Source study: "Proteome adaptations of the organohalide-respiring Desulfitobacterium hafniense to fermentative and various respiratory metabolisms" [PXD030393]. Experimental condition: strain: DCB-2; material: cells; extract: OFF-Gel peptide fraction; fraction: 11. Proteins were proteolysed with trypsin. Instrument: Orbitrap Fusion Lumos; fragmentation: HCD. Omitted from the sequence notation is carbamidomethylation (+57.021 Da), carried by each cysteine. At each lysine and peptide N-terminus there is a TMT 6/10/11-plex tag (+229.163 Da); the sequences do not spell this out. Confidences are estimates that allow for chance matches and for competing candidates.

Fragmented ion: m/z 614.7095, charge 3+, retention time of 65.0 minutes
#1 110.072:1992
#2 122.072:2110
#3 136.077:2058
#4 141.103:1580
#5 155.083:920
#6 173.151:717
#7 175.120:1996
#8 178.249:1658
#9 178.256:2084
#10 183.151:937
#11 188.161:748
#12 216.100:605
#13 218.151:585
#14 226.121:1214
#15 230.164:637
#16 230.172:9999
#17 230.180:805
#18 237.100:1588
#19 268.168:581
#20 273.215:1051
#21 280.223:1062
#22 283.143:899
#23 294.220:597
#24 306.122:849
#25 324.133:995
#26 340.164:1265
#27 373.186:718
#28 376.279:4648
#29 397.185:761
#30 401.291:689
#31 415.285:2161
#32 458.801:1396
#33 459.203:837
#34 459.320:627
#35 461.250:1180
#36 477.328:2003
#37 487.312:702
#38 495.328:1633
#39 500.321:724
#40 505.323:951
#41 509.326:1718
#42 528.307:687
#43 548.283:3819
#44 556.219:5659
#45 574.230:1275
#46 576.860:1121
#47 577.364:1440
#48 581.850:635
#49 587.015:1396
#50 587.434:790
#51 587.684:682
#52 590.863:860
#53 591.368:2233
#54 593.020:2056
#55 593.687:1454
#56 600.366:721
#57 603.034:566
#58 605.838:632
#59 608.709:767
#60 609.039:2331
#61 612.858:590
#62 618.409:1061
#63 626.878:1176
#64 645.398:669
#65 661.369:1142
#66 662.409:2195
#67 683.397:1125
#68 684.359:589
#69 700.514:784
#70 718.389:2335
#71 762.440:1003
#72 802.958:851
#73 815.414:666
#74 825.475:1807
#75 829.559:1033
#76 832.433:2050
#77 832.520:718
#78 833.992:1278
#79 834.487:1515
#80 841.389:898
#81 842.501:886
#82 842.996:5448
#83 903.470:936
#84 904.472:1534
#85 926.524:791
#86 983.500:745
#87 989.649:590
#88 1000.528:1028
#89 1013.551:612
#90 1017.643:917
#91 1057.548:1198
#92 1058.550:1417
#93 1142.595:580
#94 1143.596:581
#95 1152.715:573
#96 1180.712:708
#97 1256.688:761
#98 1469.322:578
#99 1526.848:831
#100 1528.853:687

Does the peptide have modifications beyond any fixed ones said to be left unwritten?
No, nothing to report.

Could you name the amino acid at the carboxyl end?
Lysine [K].

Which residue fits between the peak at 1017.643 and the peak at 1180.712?
The residue matching the gap of 163.069 is tyrosine (Y), residue mass 163.063.

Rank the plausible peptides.
KLESTYANTK
Confidence in the match: 99%

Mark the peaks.
376.28: y1
477.33: y2
591.37: y3
662.41: y4
825.48: y5
926.52: y6
1013.55: y7
1142.60: y8
587.43: b1
294.22: b1(2+)
700.51: b2
829.56: b3
415.29: b3(2+)
458.80: b4(2+)
1017.64: b5
509.33: b5(2+)
1180.71: b6
590.86: b6(2+)
683.40: b8(2+)
459.32: y2-H2O
230.16: y2-H2O(2+)
500.32: b5-H2O(2+)
581.85: b6-H2O(2+)
989.65: a5
1152.72: a6
608.71: parent-H2O(3+)
609.04: parent-NH3(3+)
136.08: Imm-Y
230.17: cleaved tag
1143.60: y8 iso1

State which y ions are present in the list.
y1, y2, y3, y4, y5, y6, y7 and y8.

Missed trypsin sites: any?
Missed sites: 1, after K1.

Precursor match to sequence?
Expected m/z 614.7028; deviation +10.8 ppm.

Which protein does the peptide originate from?
Outer membrane efflux protein (Dhaf_4480, B8FWI3), residues 56 to 65.